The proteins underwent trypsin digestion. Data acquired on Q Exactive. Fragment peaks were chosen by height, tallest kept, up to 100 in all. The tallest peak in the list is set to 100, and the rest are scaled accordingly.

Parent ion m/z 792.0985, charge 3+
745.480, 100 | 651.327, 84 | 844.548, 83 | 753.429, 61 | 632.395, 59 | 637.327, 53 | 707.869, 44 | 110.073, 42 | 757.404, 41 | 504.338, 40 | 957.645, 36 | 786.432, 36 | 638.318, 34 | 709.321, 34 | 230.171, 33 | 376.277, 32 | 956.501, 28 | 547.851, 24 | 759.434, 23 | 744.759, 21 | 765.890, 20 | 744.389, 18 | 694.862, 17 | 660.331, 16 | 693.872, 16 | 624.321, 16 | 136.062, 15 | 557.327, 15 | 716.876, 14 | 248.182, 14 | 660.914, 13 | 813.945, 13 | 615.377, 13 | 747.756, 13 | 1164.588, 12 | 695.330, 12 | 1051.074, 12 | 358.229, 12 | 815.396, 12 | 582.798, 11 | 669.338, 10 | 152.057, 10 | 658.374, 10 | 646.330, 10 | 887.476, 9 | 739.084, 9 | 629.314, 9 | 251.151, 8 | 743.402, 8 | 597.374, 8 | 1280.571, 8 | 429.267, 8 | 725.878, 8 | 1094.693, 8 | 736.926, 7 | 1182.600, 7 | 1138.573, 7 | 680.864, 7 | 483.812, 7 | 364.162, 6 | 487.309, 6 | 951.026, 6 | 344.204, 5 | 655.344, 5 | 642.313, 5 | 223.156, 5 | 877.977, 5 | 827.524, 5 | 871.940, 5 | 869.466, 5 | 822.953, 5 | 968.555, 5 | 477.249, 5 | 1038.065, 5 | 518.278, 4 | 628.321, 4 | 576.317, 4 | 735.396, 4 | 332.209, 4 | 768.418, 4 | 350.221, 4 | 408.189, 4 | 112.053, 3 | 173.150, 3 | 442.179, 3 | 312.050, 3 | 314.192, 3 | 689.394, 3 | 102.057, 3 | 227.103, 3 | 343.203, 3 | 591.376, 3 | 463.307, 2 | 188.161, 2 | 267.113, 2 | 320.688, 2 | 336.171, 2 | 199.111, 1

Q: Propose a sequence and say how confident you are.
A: (+229.16)-QAQTQTS(+79.97)PEHLVLQQK(+229.16) (confident, 98%)

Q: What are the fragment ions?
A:
imm(H)	110.073
internal HL-CO	223.156
internal PE	227.103
tag ion	230.171
internal HL	251.151
internal HLV	350.221
b1	358.229
internal PEH	364.162
y1	376.277
b2	429.267
internal HLVL	463.307
internal PEHL	477.249
y2-NH3	487.309
y2	504.338
y7++	547.851
b3	557.327
internal PEHLV	576.317
y3	632.395
b4	658.374
b10-H3PO4++	660.331
b10++	709.321
b11-H3PO4++	716.876
y10-H2O++	735.396
y10++	744.389
y4	745.480
prec-H3PO4+++	759.434
b5-H2O	768.418
b5	786.432
b12++	815.396
b13-H3PO4++	822.953
y5-NH3	827.524
y5	844.548
b6-H2O	869.466
b13++	871.940
b6	887.476
b7-H3PO4	956.501
y7	1094.693
b9-H3PO4	1182.600
b9	1280.571

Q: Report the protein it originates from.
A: Cip1-interacting zinc finger protein (CIZ1, Q9ULV3), residues 344 to 359.

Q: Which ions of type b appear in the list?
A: b1, b2, b3, b4, b5, b6, b9, b10, b12 and b13.

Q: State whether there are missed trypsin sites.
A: Count: 0.

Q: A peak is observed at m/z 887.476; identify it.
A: For m/z 887.476, the assignment is b6: the first 6 residues (QAQTQT), charge 1+.